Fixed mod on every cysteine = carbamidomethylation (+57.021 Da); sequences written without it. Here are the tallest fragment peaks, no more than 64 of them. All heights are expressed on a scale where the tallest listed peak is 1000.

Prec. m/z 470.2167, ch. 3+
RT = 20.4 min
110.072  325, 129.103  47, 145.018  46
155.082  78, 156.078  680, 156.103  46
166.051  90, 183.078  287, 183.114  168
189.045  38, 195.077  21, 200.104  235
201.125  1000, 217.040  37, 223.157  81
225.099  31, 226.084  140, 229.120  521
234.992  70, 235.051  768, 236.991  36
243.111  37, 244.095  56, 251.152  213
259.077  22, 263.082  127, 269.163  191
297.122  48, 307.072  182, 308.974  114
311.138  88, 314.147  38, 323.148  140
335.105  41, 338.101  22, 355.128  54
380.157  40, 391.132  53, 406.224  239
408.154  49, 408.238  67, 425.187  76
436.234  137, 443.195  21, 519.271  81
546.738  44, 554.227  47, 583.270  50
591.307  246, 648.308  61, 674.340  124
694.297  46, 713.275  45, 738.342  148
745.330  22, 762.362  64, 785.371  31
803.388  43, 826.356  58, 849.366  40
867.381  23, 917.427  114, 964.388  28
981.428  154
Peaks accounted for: immonium H 110.072, y1 156.078, int. AQ 200.104, a2 201.125, int. NE-H2O 226.084, b2 229.120, int. QN 243.111, int. NE 244.095, y2-H2O 251.152, y2 269.163, int. AQN 314.147, int. GQH 323.148, int. NEM(ox) 391.132, y3 406.224, y7-H2O 2+ 425.187, int. GQHI 436.234, int. EAQN 443.195, y9-NH3 2+ 546.738, y5 591.307, y6-CH4SO 674.340, y6 738.342, y7-CH4SO 803.388, y7 867.381, y8-CH4SO 917.427, y8 981.428
Sequence: VEAQNEM(ox)GQHIH (99%)
PTMs: oxidation on M7
Chemical formula: C57H89N19O21S
Calculated monoisotopic mass: 1407.6201 Da
Protein's organism: Homo sapiens

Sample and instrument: The sample was prepared from Homo sapiens. The data were collected using HCD fragmentation.